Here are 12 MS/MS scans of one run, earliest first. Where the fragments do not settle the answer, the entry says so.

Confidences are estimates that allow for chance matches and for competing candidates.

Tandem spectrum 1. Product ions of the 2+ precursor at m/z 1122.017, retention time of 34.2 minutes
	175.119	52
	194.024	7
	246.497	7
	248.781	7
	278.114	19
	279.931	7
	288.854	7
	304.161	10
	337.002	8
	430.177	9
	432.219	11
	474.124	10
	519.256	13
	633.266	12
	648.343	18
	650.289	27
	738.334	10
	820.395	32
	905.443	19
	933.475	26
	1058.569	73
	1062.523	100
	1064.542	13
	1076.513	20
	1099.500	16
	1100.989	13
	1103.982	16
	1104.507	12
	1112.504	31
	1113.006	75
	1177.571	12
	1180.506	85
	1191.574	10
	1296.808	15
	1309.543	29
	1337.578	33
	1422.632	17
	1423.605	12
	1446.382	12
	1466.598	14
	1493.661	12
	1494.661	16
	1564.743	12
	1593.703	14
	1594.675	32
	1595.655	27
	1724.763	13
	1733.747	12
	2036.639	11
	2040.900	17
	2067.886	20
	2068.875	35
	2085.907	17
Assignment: YNLTRQEC[+57.0215]DEIAVMSQER picked at isotope +1 - 99%
Bond coverage: 13 of 17 | Source protein: Acetyl-CoA acetyltransferase (HMP0721_1667, E6MHW2) | Organism: Pseudoramibacter alactolyticus | Neutral mass: 2242.019 Da (M+1 peak)
Fragment annotation:
  175.119 y(1)
  304.161 y(2)
  432.219 y(3)
  519.256 y(4)
  650.289 y(5)
  820.395 y(7)
  933.475 y(8)
  1062.523 y(9)
  1337.578 y(11)
  1466.598 y(12)
  1594.675 y(13)
  278.114 b(2)
  648.343 b(5)
  905.443 b(7)
  1180.506 b(9)
  1309.543 b(10)
  1422.632 b(11)
  1493.661 b(12)
  2067.886 b(17)
  633.266 y(5)-NH3
  1733.747 y(14)-NH3
  738.334 b(12)-H2O(2+)
  1112.504 precursor-H2O(2+)
  1113.006 precursor-NH3(2+)
  1494.661 b(12) iso1
  2068.875 b(17) iso1

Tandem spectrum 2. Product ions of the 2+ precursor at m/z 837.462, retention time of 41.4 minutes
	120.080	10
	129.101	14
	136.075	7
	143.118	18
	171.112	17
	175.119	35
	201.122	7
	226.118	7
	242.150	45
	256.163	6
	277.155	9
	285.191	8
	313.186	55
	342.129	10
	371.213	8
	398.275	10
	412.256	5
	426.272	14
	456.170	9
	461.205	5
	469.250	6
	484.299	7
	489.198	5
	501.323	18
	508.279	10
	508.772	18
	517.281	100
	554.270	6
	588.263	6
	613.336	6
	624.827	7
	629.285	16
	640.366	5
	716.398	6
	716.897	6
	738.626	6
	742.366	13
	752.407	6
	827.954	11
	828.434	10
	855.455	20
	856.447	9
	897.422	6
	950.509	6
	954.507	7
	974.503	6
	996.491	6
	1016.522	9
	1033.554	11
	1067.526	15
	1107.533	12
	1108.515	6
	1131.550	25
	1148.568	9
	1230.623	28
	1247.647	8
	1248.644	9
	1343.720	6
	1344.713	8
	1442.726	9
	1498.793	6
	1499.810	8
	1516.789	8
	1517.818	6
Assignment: GIAAIVDQQFEIGRR picked at isotope +1 - 99%
Bond coverage: 8 of 14 | Source protein: fructose-bisphosphate aldolase (HMP0721_2278, E6MJU3) | Organism: Pseudoramibacter alactolyticus | Neutral mass: 1672.909 Da (M+1 peak)
Fragment annotation:
  175.119 y(1)
  501.323 y(4)
  1033.554 y(8)
  517.281 y(8)(2+)
  1148.568 y(9)
  1247.647 y(10)
  716.398 y(12)(2+)
  171.112 b(2)
  242.150 b(3)
  313.186 b(4)
  426.272 b(5)
  640.366 b(7)
  1498.793 b(14)
  371.213 y(3)-NH3
  484.299 y(4)-NH3
  613.336 y(5)-NH3
  1016.522 y(8)-NH3
  508.279 y(8)-H2O(2+)
  508.772 y(8)-NH3(2+)
  1131.550 y(9)-NH3
  1230.623 y(10)-NH3
  1343.720 y(11)-NH3
  143.118 a(2)
  285.191 a(4)
  398.275 a(5)
  827.954 precursor-H2O(2+)
  828.434 precursor-NH3(2+)
  256.163 int IAA
  120.080 F immonium
  716.897 y(12)(2+) iso1
  1248.644 y(10) iso1
  1344.713 y(11)-NH3 iso1

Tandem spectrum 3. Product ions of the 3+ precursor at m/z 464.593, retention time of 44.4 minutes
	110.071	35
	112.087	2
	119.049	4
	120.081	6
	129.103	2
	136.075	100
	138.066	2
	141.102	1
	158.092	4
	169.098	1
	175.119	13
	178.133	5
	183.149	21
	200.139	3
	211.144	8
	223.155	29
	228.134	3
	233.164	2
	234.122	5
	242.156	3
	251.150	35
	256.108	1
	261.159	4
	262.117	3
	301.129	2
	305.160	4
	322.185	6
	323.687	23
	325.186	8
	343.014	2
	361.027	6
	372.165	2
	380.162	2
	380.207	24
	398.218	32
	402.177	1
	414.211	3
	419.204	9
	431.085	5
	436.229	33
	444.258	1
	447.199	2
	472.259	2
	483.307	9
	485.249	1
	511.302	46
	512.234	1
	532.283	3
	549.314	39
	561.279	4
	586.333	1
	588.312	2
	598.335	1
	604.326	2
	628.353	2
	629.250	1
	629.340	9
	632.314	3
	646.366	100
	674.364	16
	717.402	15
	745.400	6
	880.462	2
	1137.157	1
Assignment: HIFIYAPLNFR picked at isotope +1 - 99%
Bond coverage: 9 of 10 | Source protein: Cytidylate kinase (HMP0721_0230, E6MDZ7) | Organism: Pseudoramibacter alactolyticus | Neutral mass: 1390.757 Da (M+1 peak)
Fragment annotation:
  175.119 y(1)
  322.185 y(2)
  436.229 y(3)
  549.314 y(4)
  646.366 y(5)
  323.687 y(5)(2+)
  717.402 y(6)
  880.462 y(7)
  251.150 b(2)
  398.218 b(3)
  511.302 b(4)
  674.364 b(5)
  745.400 b(6)
  158.092 y(1)-NH3
  305.160 y(2)-NH3
  419.204 y(3)-NH3
  532.283 y(4)-NH3
  629.340 y(5)-NH3
  380.207 b(3)-H2O
  223.155 a(2)
  483.307 a(4)
  141.102 int AP-CO
  169.098 int AP
  183.149 int PL-CO
  200.139 int LN-CO
  211.144 int PL
  228.134 int LN
  233.164 int IF-CO
  234.122 int NF-CO
  261.159 int IF
  262.117 int NF
  325.186 int PLN
  110.071 H immonium
  112.087 R-NH3 immonium
  120.081 F immonium
  136.075 Y immonium

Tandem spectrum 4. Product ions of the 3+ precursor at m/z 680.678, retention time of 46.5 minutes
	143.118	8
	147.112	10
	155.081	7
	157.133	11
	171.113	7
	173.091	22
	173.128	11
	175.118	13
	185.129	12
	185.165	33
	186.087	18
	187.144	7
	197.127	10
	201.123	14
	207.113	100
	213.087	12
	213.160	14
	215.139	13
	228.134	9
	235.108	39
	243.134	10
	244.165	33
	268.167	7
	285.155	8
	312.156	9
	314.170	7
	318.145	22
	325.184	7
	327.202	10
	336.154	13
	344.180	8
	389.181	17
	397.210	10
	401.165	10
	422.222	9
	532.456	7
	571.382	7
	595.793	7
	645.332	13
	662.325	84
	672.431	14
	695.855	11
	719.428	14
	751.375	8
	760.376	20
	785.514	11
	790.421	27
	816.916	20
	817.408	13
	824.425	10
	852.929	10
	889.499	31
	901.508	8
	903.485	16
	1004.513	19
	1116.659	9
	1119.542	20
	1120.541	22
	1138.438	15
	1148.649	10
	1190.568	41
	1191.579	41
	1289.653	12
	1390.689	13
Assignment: SFTALETVADDVKPENFR picked at isotope +1 - 99%
Bond coverage: 13 of 17 | Source protein: Riboflavin biosynthesis protein RibBA (ribB, E6MEE4) | Organism: Pseudoramibacter alactolyticus | Neutral mass: 2039.012 Da (M+1 peak)
Fragment annotation:
  175.118 y(1)
  662.325 y(5)
  790.421 y(6)
  889.499 y(7)
  1004.513 y(8)
  1119.542 y(9)
  1190.568 y(10)
  595.793 y(10)(2+)
  1289.653 y(11)
  645.332 y(11)(2+)
  1390.689 y(12)
  695.855 y(12)(2+)
  760.376 y(13)(2+)
  816.916 y(14)(2+)
  235.108 b(2)
  336.154 b(3)
  751.375 y(13)-H2O(2+)
  318.145 b(3)-H2O
  389.181 b(4)-H2O
  207.113 a(2)
  143.118 int VA-CO
  155.081 int TA-H2O
  157.133 int AL-CO
  171.113 int VA
  173.091 int TA
  173.128 int TV-CO
  185.129 int AL
  201.123 int TV
  215.139 int LE-CO
  243.134 int LE
  314.170 int ALE
  344.180 int LET
  401.165 int VADD
  1120.541 y(9) iso1
  1191.579 y(10) iso1

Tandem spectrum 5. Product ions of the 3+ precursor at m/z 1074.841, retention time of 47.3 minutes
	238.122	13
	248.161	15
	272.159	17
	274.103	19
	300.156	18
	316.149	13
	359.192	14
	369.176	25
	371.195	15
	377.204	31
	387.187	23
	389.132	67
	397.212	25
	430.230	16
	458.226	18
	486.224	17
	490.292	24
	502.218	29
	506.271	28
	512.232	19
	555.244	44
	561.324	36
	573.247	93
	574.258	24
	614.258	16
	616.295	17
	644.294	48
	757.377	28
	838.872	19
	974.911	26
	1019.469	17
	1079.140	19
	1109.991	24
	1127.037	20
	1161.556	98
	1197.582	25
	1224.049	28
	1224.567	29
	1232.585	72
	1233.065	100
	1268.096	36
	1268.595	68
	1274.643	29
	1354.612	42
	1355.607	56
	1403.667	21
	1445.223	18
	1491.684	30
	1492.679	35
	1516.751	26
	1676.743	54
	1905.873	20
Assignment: ALSDADIAPDAIDYINAHGTSTSMNDAIETK picked at isotope +2 - 90%
Bond coverage: 14 of 30 | Source protein: 3-oxoacyl-[acyl-carrier-protein] synthase 2 (fabF, E6MHX3) | Organism: Pseudoramibacter alactolyticus | Neutral mass: 3221.501 Da (M+2 peak)
Fragment annotation:
  248.161 y(2)
  377.204 y(3)
  490.292 y(4)
  561.324 y(5)
  1354.612 y(13)
  1491.684 y(14)
  1676.743 y(16)
  838.872 y(16)(2+)
  1232.585 y(23)(2+)
  1268.096 y(24)(2+)
  272.159 b(3)
  387.187 b(4)
  458.226 b(5)
  573.247 b(6)
  757.377 b(8)
  1268.595 b(13)
  359.192 y(3)-H2O
  1224.049 y(23)-NH3(2+)
  369.176 b(4)-H2O
  555.244 b(6)-H2O
  1905.873 b(19)-H2O
  430.230 a(5)
  274.103 int SDA
  300.156 int ADI
  316.149 int LSD
  371.195 int ADIA
  389.132 int SDAD
  397.212 int DIAP
  512.232 int PDAID
  1355.607 y(13) iso1
  1492.679 y(14) iso1

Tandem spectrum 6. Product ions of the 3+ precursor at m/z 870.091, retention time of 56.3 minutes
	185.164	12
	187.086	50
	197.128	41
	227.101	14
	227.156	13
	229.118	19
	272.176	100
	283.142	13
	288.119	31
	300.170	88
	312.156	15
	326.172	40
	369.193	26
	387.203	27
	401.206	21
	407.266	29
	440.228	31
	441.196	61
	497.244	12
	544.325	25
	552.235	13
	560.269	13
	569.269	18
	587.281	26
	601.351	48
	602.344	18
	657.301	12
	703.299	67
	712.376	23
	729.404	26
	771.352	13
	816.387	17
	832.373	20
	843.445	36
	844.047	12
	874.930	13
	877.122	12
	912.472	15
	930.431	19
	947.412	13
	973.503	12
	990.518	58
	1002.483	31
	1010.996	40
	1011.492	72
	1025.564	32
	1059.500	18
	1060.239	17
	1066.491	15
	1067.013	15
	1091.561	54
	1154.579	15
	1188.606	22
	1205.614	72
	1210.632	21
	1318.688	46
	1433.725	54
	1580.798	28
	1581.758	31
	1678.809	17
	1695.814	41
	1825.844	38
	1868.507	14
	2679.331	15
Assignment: LWSAEPVEDFDLNTFNQGHFLK picked at isotope +1 - 99%
Bond coverage: 15 of 21 | Source protein: Alpha-1,4 glucan phosphorylase (glgP, E6MEA5) | Organism: Pseudoramibacter alactolyticus | Neutral mass: 2607.251 Da (M+1 peak)
Fragment annotation:
  407.266 y(3)
  544.325 y(4)
  601.351 y(5)
  729.404 y(6)
  843.445 y(7)
  990.518 y(8)
  1091.561 y(9)
  1205.614 y(10)
  1318.688 y(11)
  1433.725 y(12)
  1580.798 y(13)
  1695.814 y(14)
  1010.996 y(17)(2+)
  300.170 b(2)
  387.203 b(3)
  587.281 b(5)
  712.376 y(6)-NH3
  973.503 y(8)-NH3
  1678.809 y(14)-NH3
  1002.483 y(17)-NH3(2+)
  1066.491 y(18)-H2O(2+)
  1067.013 y(18)-NH3(2+)
  369.193 b(3)-H2O
  440.228 b(4)-H2O
  569.269 b(5)-H2O
  272.176 a(2)
  197.128 int PV
  227.101 int EP
  229.118 int VE
  288.119 int SAE
  326.172 int EPV
  441.196 int PVED
  703.299 int PVEDFD
  1011.492 y(17)(2+) iso1

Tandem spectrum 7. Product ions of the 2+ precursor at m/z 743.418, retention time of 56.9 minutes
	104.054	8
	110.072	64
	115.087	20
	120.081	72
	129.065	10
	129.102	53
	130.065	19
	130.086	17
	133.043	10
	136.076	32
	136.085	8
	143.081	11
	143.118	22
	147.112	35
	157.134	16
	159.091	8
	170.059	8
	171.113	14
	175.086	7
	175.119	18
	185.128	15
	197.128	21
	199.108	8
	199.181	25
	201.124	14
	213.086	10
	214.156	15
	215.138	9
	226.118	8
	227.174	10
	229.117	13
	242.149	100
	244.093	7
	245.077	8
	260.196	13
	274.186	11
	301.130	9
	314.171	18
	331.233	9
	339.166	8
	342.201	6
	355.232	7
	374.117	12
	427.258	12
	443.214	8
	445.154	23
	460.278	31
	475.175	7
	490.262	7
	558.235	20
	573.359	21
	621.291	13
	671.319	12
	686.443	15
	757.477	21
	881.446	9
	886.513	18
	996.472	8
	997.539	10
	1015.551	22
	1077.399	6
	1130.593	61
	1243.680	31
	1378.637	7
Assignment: GAILDEEAIIEALK picked at isotope +1 - 99%
Bond coverage: 11 of 13 | Source protein: 4-phosphoerythronate dehydrogenase (pdxB, E6MIG6) | Organism: Pseudoramibacter alactolyticus | Neutral mass: 1484.821 Da (M+1 peak)
Fragment annotation:
  147.112 y(1)
  260.196 y(2)
  331.233 y(3)
  460.278 y(4)
  573.359 y(5)
  686.443 y(6)
  757.477 y(7)
  886.513 y(8)
  1130.593 y(10)
  1243.680 y(11)
  129.065 b(2)
  242.149 b(3)
  355.232 b(4)
  129.102 y(1)-H2O
  130.086 y(1)-NH3
  214.156 a(3)
  314.171 int EAI
  342.201 int ILD
  374.117 int DEE
  443.214 int EEAI
  445.154 int DEEA

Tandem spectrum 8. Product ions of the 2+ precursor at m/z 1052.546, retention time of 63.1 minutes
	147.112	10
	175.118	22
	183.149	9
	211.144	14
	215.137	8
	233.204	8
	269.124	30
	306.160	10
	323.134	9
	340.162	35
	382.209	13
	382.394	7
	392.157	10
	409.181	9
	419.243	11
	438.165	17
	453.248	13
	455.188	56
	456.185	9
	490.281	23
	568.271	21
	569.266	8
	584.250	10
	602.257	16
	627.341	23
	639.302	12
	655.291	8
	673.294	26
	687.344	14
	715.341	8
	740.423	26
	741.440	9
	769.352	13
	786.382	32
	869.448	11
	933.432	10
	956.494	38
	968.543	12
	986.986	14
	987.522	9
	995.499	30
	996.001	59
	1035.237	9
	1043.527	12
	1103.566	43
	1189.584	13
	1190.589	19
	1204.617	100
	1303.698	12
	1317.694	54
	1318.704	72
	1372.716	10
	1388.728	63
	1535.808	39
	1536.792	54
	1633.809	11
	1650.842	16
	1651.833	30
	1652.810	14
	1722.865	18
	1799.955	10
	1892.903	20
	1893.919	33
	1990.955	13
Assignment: IPGNADFALTFSELHALMR picked at isotope +1 - 99%
Bond coverage: 16 of 18 | Source protein: 4Fe-4S binding domain protein (HMP0721_1831, E6MIJ6) | Organism: Pseudoramibacter alactolyticus | Neutral mass: 2103.077 Da (M+1 peak)
Fragment annotation:
  175.118 y(1)
  306.160 y(2)
  419.243 y(3)
  490.281 y(4)
  627.341 y(5)
  740.423 y(6)
  956.494 y(8)
  1103.566 y(9)
  1204.617 y(10)
  1317.694 y(11)
  1388.728 y(12)
  1535.808 y(13)
  1650.842 y(14)
  1892.903 y(17)
  995.499 y(18)(2+)
  211.144 b(2)
  382.209 b(4)
  453.248 b(5)
  568.271 b(6)
  715.341 b(7)
  786.382 b(8)
  1633.809 y(14)-NH3
  986.986 y(18)-NH3(2+)
  769.352 b(8)-NH3
  183.149 a(2)
  687.344 a(7)
  1043.527 precursor-NH3(2+)
  215.137 int LT
  269.124 int PGN
  340.162 int PGNA
  455.188 int PGNAD
  602.257 int PGNADF
  996.001 y(18)(2+) iso1
  1318.704 y(11) iso1
  1651.833 y(14) iso1
  1893.919 y(17) iso1

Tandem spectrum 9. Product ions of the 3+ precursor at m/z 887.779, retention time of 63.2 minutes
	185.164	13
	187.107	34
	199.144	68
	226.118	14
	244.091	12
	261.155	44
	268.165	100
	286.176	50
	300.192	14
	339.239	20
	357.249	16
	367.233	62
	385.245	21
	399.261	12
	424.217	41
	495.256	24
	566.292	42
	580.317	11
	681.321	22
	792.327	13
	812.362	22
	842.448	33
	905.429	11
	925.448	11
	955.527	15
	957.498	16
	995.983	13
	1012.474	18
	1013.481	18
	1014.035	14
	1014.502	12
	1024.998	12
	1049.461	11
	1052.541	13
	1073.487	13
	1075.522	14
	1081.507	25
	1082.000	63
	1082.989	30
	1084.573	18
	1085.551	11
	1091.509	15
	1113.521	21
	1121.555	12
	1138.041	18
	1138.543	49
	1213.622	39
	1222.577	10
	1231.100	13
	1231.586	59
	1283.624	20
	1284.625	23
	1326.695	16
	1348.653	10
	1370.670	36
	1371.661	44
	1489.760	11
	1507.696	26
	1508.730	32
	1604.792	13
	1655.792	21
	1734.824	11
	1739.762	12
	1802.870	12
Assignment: VVSVIGDSTFFHSGITSLMDAAYNK picked at isotope +2 - 99%
Bond coverage: 16 of 24 | Source protein: Indolepyruvate oxidoreductase subunit IorA (iorA, E6MF40) | Organism: Pseudoramibacter alactolyticus | Neutral mass: 2660.315 Da (M+2 peak)
Fragment annotation:
  261.155 y(2)
  424.217 y(3)
  495.256 y(4)
  566.292 y(5)
  681.321 y(6)
  812.362 y(7)
  925.448 y(8)
  1012.474 y(9)
  1113.521 y(10)
  1283.624 y(12)
  1370.670 y(13)
  1507.696 y(14)
  1081.507 y(20)(2+)
  1138.041 y(21)(2+)
  1231.100 y(23)(2+)
  199.144 b(2)
  286.176 b(3)
  385.245 b(4)
  1222.577 y(23)-NH3(2+)
  268.165 b(3)-H2O
  367.233 b(4)-H2O
  357.249 a(4)
  187.107 int VS
  300.192 int SVI
  399.261 int VSVI
  1013.481 y(9) iso1
  1082.000 y(20)(2+) iso1
  1138.543 y(21)(2+) iso1
  1284.625 y(12) iso1

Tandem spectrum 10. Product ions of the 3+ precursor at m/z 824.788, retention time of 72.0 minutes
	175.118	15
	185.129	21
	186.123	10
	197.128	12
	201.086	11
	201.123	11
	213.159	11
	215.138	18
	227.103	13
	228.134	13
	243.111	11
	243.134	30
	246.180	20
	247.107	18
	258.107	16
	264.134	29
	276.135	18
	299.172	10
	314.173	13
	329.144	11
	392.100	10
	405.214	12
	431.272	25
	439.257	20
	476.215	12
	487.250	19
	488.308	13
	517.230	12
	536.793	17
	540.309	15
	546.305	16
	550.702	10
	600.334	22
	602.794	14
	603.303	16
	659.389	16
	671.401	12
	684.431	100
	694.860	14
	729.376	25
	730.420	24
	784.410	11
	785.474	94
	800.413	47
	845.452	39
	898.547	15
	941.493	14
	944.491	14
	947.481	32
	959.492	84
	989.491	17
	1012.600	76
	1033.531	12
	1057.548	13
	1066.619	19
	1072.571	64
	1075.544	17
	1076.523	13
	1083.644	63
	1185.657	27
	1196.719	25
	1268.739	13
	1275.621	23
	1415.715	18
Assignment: TGKEALEAFQEALANITPVLEVK picked at isotope +1 - 99%
Bond coverage: 15 of 22 | Source protein: Small ribosomal subunit protein uS7 (rpsG, E6MHN6) | Organism: Pseudoramibacter alactolyticus | Neutral mass: 2471.342 Da (M+1 peak)
Fragment annotation:
  246.180 y(2)
  488.308 y(4)
  684.431 y(6)
  785.474 y(7)
  1012.600 y(9)
  1083.644 y(10)
  1196.719 y(11)
  1185.657 y(22)(2+)
  487.250 b(5)
  600.334 b(6)
  729.376 b(7)
  800.413 b(8)
  947.481 b(9)
  1075.544 b(10)
  602.794 b(11)(2+)
  1275.621 b(12)
  694.860 b(13)(2+)
  1066.619 y(10)-NH3
  185.129 int AL
  186.123 int GK
  197.128 int PV
  201.086 int EA
  213.159 int VL
  215.138 int IT
  228.134 int NI
  243.134 int LE
  258.107 int QE
  276.135 int FQ
  299.172 int LAN
  329.144 int QEA
  439.257 int PVLE
  476.215 int EAFQ

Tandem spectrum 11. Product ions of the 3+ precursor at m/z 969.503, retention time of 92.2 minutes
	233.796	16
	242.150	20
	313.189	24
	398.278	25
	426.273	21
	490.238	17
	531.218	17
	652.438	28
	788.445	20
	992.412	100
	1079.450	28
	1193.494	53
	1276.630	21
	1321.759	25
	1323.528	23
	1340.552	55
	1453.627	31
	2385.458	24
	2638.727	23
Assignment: AIAGLLLSAIISDTLLFNSPTC[+57.0215]TDQDR picked at isotope +1 - 90%
Bond coverage: 8 of 26 | Source protein: inorganic diphosphatase (HMP0721_2076, E6MJ91) | Organism: Pseudoramibacter alactolyticus | Neutral mass: 2905.487 Da (M+1 peak)
Fragment annotation:
  992.412 y(8)
  1079.450 y(9)
  1193.494 y(10)
  1340.552 y(11)
  1453.627 y(12)
  313.189 b(4)
  426.273 b(5)
  652.438 b(7)
  531.218 y(9)-H2O(2+)
  1323.528 y(11)-NH3
  1321.759 b(14)-H2O
  398.278 a(5)
  242.150 int IAG

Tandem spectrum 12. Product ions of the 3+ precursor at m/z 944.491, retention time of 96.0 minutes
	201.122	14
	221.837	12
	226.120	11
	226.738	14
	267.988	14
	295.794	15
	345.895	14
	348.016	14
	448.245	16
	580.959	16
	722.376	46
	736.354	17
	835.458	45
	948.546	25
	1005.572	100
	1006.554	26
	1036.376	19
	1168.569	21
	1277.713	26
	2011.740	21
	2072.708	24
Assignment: TSSGYSLLDLMIGSEGTLGIITEMTLK picked at isotope +1 - 60%
Neutral mass: 2830.451 Da (M+1 peak)
Fragment annotation:
  722.376 y(6)
  835.458 y(7)
  948.546 y(8)
  1005.572 y(9)
  1168.569 b(11)
  201.122 int SL

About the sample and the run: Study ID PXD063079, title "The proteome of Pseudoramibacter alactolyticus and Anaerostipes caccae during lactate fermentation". Species listed for the study: Anaerostipes caccae and Pseudoramibacter alactolyticus. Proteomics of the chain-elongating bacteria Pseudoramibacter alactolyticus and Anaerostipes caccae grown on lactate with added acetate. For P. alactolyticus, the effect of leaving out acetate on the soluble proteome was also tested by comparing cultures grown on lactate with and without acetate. Conditions of this sample: material: cells; time: mid-exponential phase. Peptides were produced with trypsin as the protease. MS2 spectra: HCD, acquired on Q Exactive.